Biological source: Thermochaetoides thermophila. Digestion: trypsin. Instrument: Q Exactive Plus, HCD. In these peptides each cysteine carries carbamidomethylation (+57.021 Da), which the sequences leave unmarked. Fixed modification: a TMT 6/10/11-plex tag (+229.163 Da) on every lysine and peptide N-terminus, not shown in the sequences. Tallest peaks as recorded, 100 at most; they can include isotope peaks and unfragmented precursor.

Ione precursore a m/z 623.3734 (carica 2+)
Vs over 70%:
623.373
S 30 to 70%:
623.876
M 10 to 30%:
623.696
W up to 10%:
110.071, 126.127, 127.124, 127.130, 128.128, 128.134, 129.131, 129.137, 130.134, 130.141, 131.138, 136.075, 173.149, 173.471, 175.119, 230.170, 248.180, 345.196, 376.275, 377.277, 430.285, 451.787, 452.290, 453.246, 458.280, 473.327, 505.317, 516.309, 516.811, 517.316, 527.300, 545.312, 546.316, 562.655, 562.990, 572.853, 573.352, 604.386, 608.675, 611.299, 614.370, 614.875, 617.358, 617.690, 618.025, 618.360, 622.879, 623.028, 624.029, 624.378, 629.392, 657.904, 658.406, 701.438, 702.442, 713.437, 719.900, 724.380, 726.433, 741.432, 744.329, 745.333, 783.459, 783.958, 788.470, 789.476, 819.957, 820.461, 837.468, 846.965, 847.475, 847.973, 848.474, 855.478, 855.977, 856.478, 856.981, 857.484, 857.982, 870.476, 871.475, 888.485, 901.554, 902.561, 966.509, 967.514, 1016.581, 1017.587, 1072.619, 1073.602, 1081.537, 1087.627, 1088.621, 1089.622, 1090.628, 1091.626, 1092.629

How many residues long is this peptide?
7 amino acid residues.

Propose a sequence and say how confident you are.
* DLSPVEK (0.99)

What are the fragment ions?
126.127 is reporter ion | 127.124 is reporter ion | 127.130 is reporter ion | 128.128 is reporter ion | 128.134 is reporter ion | 129.131 is reporter ion | 129.137 is reporter ion | 130.134 is reporter ion | 130.141 is reporter ion | 131.138 is reporter ion | 230.170 is cleaved tag | 345.196 is b1+ | 376.275 is y1+ | 377.277 is y1+ isotope | 430.285 is a2+ | 458.280 is b2+ | 505.317 is y2+ | 527.300 is b3-H2O+ | 545.312 is b3+ | 546.316 is b3+ isotope | 604.386 is y3+ | 614.370 is precursor-H2O++ | 614.875 is precursor-H2O++ isotope | 623.373 is precursor++ | 623.876 is precursor++ isotope | 624.378 is precursor++ 2nd isotope | 701.438 is y4+ | 702.442 is y4+ isotope | 713.437 is a5+ | 741.432 is b5+ | 788.470 is y5+ | 789.476 is y5+ isotope | 870.476 is b6+ | 871.475 is b6+ isotope | 901.554 is y6+ | 902.561 is y6+ isotope

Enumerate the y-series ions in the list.
y1, y2, y3, y4, y5 and y6.

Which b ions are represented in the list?
b1, b2, b3, b5 and b6.